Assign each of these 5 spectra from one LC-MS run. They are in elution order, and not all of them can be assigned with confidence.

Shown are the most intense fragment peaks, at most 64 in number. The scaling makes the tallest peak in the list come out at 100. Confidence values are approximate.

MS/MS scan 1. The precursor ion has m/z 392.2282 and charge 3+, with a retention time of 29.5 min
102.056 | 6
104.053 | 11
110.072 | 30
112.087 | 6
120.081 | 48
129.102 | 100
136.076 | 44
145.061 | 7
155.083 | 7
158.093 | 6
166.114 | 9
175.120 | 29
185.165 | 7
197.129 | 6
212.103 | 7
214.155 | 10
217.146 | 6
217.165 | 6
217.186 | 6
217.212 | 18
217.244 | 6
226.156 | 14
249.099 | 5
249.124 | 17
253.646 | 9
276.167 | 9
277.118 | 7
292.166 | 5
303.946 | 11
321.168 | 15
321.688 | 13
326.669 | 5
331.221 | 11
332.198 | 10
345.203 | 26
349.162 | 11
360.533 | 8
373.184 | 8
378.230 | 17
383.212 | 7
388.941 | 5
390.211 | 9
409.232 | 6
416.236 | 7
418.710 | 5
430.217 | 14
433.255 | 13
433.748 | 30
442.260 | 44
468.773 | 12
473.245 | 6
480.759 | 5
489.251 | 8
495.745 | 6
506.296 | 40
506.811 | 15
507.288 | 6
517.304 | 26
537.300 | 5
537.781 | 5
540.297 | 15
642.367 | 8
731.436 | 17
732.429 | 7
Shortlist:
1. YKQLPVDRR | confident, 99%
Peak annotations:
102.056 | 6 "n/a"
104.053 | 11 "n/a"
110.072 | 30 "n/a"
112.087 | 6 "Imm-R-NH3"
120.081 | 48 "n/a"
129.102 | 100 "n/a"
136.076 | 44 "Imm-Y"
145.061 | 7 "n/a"
155.083 | 7 "n/a"
158.093 | 6 "y1-NH3"
166.114 | 9 "y2++"
175.120 | 29 "y1"
185.165 | 7 "n/a"
197.129 | 6 "n/a"
212.103 | 7 "n/a"
214.155 | 10 "n/a"
217.146 | 6 "n/a"
217.165 | 6 "n/a"
217.186 | 6 "n/a"
217.212 | 18 "n/a"
217.244 | 6 "n/a"
226.156 | 14 "n/a"
249.099 | 5 "n/a"
249.124 | 17 "n/a"
253.646 | 9 "n/a"
276.167 | 9 "n/a"
277.118 | 7 "n/a"
292.166 | 5 "b2"
303.946 | 11 "n/a"
321.168 | 15 "n/a"
321.688 | 13 "y5++"
326.669 | 5 "n/a"
331.221 | 11 "y2"
332.198 | 10 "n/a"
345.203 | 26 "n/a"
349.162 | 11 "n/a"
360.533 | 8 "n/a"
373.184 | 8 "n/a"
378.230 | 17 "y6++"
383.212 | 7 "n/a"
388.941 | 5 "n/a"
390.211 | 9 "n/a"
409.232 | 6 "n/a"
416.236 | 7 "n/a"
418.710 | 5 "n/a"
430.217 | 14 "n/a"
433.255 | 13 "y7-H2O++"
433.748 | 30 "y7-NH3++"
442.260 | 44 "y7++"
468.773 | 12 "n/a"
473.245 | 6 "n/a"
480.759 | 5 "n/a"
489.251 | 8 "n/a"
495.745 | 6 "n/a"
506.296 | 40 "n/a"
506.811 | 15 "n/a"
507.288 | 6 "n/a"
517.304 | 26 "n/a"
537.300 | 5 "n/a"
537.781 | 5 "n/a"
540.297 | 15 "n/a"
642.367 | 8 "y5"
731.436 | 17 "n/a"
732.429 | 7 "n/a"

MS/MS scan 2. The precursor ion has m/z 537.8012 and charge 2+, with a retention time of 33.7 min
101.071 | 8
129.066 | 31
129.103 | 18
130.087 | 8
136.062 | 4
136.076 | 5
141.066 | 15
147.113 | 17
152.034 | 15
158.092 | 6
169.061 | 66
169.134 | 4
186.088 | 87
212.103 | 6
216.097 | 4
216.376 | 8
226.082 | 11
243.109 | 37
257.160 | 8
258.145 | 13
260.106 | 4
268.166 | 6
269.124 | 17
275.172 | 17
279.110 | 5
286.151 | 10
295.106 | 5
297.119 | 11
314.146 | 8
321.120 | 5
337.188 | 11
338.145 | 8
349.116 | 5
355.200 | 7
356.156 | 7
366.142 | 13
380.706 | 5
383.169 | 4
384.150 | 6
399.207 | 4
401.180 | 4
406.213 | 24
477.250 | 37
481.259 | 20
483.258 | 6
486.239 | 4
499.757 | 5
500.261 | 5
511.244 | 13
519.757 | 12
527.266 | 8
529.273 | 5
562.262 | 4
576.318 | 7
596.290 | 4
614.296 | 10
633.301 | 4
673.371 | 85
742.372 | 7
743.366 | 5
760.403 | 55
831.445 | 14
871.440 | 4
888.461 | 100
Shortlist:
1. LPQQFEGKK | fairly confident, 90%
Peak annotations:
101.071 | 8 "Imm-Q"
129.066 | 31 "n/a"
129.103 | 18 "y1-H2O"
130.087 | 8 "y1-NH3"
136.062 | 4 "n/a"
136.076 | 5 "n/a"
141.066 | 15 "n/a"
147.113 | 17 "y1"
152.034 | 15 "n/a"
158.092 | 6 "n/a"
169.061 | 66 "n/a"
169.134 | 4 "n/a"
186.088 | 87 "n/a"
212.103 | 6 "n/a"
216.097 | 4 "n/a"
216.376 | 8 "n/a"
226.082 | 11 "n/a"
243.109 | 37 "n/a"
257.160 | 8 "n/a"
258.145 | 13 "n/a"
260.106 | 4 "n/a"
268.166 | 6 "n/a"
269.124 | 17 "n/a"
275.172 | 17 "n/a"
279.110 | 5 "n/a"
286.151 | 10 "n/a"
295.106 | 5 "n/a"
297.119 | 11 "n/a"
314.146 | 8 "n/a"
321.120 | 5 "n/a"
337.188 | 11 "n/a"
338.145 | 8 "n/a"
349.116 | 5 "n/a"
355.200 | 7 "n/a"
356.156 | 7 "n/a"
366.142 | 13 "n/a"
380.706 | 5 "n/a"
383.169 | 4 "n/a"
384.150 | 6 "n/a"
399.207 | 4 "n/a"
401.180 | 4 "n/a"
406.213 | 24 "n/a"
477.250 | 37 "n/a"
481.259 | 20 "y8++"
483.258 | 6 "n/a"
486.239 | 4 "n/a"
499.757 | 5 "n/a"
500.261 | 5 "n/a"
511.244 | 13 "n/a"
519.757 | 12 "n/a"
527.266 | 8 "n/a"
529.273 | 5 "n/a"
562.262 | 4 "n/a"
576.318 | 7 "n/a"
596.290 | 4 "n/a"
614.296 | 10 "n/a"
633.301 | 4 "n/a"
673.371 | 85 "n/a"
742.372 | 7 "n/a"
743.366 | 5 "b6"
760.403 | 55 "n/a"
831.445 | 14 "n/a"
871.440 | 4 "n/a"
888.461 | 100 "n/a"

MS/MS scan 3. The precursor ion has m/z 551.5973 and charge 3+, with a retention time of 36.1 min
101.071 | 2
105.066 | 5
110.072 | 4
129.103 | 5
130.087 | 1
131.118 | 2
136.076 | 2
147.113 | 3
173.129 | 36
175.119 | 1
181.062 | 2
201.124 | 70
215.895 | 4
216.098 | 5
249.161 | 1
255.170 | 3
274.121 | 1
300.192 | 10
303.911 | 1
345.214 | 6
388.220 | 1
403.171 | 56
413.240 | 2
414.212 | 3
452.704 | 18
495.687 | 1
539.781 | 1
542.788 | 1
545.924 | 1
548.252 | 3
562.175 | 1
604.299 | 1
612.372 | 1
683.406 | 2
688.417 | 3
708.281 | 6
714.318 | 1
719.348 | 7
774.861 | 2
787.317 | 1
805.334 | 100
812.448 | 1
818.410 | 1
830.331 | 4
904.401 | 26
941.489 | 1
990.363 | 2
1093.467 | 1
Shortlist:
1. SQTEEHEEAGPLPTK | fairly confident, 90%
Peak annotations:
101.071 | 2 "Imm-Q"
105.066 | 5 "n/a"
110.072 | 4 "Imm-H"
129.103 | 5 "y1-H2O"
130.087 | 1 "y1-NH3"
131.118 | 2 "n/a"
136.076 | 2 "n/a"
147.113 | 3 "y1"
173.129 | 36 "n/a"
175.119 | 1 "n/a"
181.062 | 2 "n/a"
201.124 | 70 "n/a"
215.895 | 4 "n/a"
216.098 | 5 "b2"
249.161 | 1 "n/a"
255.170 | 3 "n/a"
274.121 | 1 "n/a"
300.192 | 10 "n/a"
303.911 | 1 "n/a"
345.214 | 6 "y3"
388.220 | 1 "n/a"
403.171 | 56 "n/a"
413.240 | 2 "n/a"
414.212 | 3 "n/a"
452.704 | 18 "n/a"
495.687 | 1 "n/a"
539.781 | 1 "y10++"
542.788 | 1 "n/a"
545.924 | 1 "precursor-NH3+++"
548.252 | 3 "n/a"
562.175 | 1 "n/a"
604.299 | 1 "y11++"
612.372 | 1 "y6"
683.406 | 2 "y7"
688.417 | 3 "n/a"
708.281 | 6 "n/a"
714.318 | 1 "n/a"
719.348 | 7 "y13++"
774.861 | 2 "y14-NH3++"
787.317 | 1 "n/a"
805.334 | 100 "n/a"
812.448 | 1 "y8"
818.410 | 1 "n/a"
830.331 | 4 "n/a"
904.401 | 26 "n/a"
941.489 | 1 "y9"
990.363 | 2 "n/a"
1093.467 | 1 "n/a"

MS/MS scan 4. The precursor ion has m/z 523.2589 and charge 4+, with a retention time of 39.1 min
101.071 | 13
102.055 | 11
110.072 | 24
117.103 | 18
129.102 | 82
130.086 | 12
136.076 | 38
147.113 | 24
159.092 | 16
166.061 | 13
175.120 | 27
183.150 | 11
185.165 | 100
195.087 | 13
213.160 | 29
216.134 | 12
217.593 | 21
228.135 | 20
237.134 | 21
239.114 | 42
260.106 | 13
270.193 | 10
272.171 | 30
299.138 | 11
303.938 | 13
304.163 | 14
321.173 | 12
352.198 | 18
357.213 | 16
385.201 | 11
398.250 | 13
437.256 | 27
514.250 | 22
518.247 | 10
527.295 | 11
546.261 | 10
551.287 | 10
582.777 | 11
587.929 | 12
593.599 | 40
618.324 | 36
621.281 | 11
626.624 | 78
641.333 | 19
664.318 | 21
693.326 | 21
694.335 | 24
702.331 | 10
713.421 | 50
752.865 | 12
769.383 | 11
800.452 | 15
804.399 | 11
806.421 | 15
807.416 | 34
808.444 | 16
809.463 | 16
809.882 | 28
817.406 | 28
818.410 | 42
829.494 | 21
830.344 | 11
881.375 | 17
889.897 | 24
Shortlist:
1. VIVC(cam)NTKQDNNWGKEER | confident, 99%
Peak annotations:
101.071 | 13 "Imm-Q"
102.055 | 11 "Imm-E"
110.072 | 24 "n/a"
117.103 | 18 "n/a"
129.102 | 82 "n/a"
130.086 | 12 "n/a"
136.076 | 38 "n/a"
147.113 | 24 "n/a"
159.092 | 16 "Imm-W"
166.061 | 13 "n/a"
175.120 | 27 "y1"
183.150 | 11 "n/a"
185.165 | 100 "a2"
195.087 | 13 "n/a"
213.160 | 29 "b2"
216.134 | 12 "n/a"
217.593 | 21 "n/a"
228.135 | 20 "n/a"
237.134 | 21 "n/a"
239.114 | 42 "n/a"
260.106 | 13 "n/a"
270.193 | 10 "n/a"
272.171 | 30 "n/a"
299.138 | 11 "n/a"
303.938 | 13 "n/a"
304.163 | 14 "y2"
321.173 | 12 "n/a"
352.198 | 18 "n/a"
357.213 | 16 "n/a"
385.201 | 11 "n/a"
398.250 | 13 "n/a"
437.256 | 27 "n/a"
514.250 | 22 "n/a"
518.247 | 10 "n/a"
527.295 | 11 "n/a"
546.261 | 10 "n/a"
551.287 | 10 "n/a"
582.777 | 11 "n/a"
587.929 | 12 "n/a"
593.599 | 40 "y14+++"
618.324 | 36 "y5"
621.281 | 11 "n/a"
626.624 | 78 "y15+++"
641.333 | 19 "n/a"
664.318 | 21 "y16+++"
693.326 | 21 "y11-H2O++"
694.335 | 24 "n/a"
702.331 | 10 "y11++"
713.421 | 50 "n/a"
752.865 | 12 "y12++"
769.383 | 11 "n/a"
800.452 | 15 "n/a"
804.399 | 11 "y6"
806.421 | 15 "n/a"
807.416 | 34 "n/a"
808.444 | 16 "n/a"
809.463 | 16 "n/a"
809.882 | 28 "y13++"
817.406 | 28 "n/a"
818.410 | 42 "n/a"
829.494 | 21 "n/a"
830.344 | 11 "n/a"
881.375 | 17 "y14-NH3++"
889.897 | 24 "y14++"

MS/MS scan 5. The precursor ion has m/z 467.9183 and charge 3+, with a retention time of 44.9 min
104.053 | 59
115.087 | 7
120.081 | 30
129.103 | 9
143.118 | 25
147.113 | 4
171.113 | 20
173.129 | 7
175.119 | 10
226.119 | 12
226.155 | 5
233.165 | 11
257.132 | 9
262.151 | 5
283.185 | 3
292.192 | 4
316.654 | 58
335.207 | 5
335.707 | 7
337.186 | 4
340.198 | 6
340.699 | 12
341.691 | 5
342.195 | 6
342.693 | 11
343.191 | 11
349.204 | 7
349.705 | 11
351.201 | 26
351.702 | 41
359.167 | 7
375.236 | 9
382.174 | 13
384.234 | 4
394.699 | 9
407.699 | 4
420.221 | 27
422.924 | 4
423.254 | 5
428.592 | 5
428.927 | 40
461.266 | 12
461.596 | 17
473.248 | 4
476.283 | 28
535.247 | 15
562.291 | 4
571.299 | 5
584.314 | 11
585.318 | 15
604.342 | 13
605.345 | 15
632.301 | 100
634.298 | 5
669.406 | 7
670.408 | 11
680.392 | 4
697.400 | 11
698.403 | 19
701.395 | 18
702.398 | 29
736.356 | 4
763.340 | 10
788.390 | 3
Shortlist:
1. FIEDTAAEKLHK | tentative, 60%
Peak annotations:
104.053 | 59 "n/a"
115.087 | 7 "n/a"
120.081 | 30 "Imm-F"
129.103 | 9 "y1-H2O"
143.118 | 25 "n/a"
147.113 | 4 "y1"
171.113 | 20 "n/a"
173.129 | 7 "n/a"
175.119 | 10 "n/a"
226.119 | 12 "n/a"
226.155 | 5 "n/a"
233.165 | 11 "a2"
257.132 | 9 "n/a"
262.151 | 5 "n/a"
283.185 | 3 "n/a"
292.192 | 4 "n/a"
316.654 | 58 "n/a"
335.207 | 5 "n/a"
335.707 | 7 "n/a"
337.186 | 4 "n/a"
340.198 | 6 "n/a"
340.699 | 12 "n/a"
341.691 | 5 "n/a"
342.195 | 6 "n/a"
342.693 | 11 "n/a"
343.191 | 11 "n/a"
349.204 | 7 "n/a"
349.705 | 11 "n/a"
351.201 | 26 "n/a"
351.702 | 41 "n/a"
359.167 | 7 "n/a"
375.236 | 9 "n/a"
382.174 | 13 "n/a"
384.234 | 4 "n/a"
394.699 | 9 "n/a"
407.699 | 4 "n/a"
420.221 | 27 "n/a"
422.924 | 4 "n/a"
423.254 | 5 "n/a"
428.592 | 5 "n/a"
428.927 | 40 "n/a"
461.266 | 12 "n/a"
461.596 | 17 "n/a"
473.248 | 4 "n/a"
476.283 | 28 "n/a"
535.247 | 15 "n/a"
562.291 | 4 "y10-H2O++"
571.299 | 5 "y10++"
584.314 | 11 "n/a"
585.318 | 15 "n/a"
604.342 | 13 "n/a"
605.345 | 15 "n/a"
632.301 | 100 "n/a"
634.298 | 5 "n/a"
669.406 | 7 "n/a"
670.408 | 11 "n/a"
680.392 | 4 "n/a"
697.400 | 11 "n/a"
698.403 | 19 "n/a"
701.395 | 18 "n/a"
702.398 | 29 "n/a"
736.356 | 4 "n/a"
763.340 | 10 "n/a"
788.390 | 3 "n/a"
Another precursor seems to contribute: DSRPKLPQTLSR (3+), giving 175.119 y1, 262.151 y2, 359.167 b3, 375.236 y3, 476.283 y4, 584.314 b5, 604.342 y5, 697.400 b6, 701.395 y6

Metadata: Source species: Mus musculus. enzyme=trypsin. Instrument = Q Exactive HF-X; fragmentation = HCD.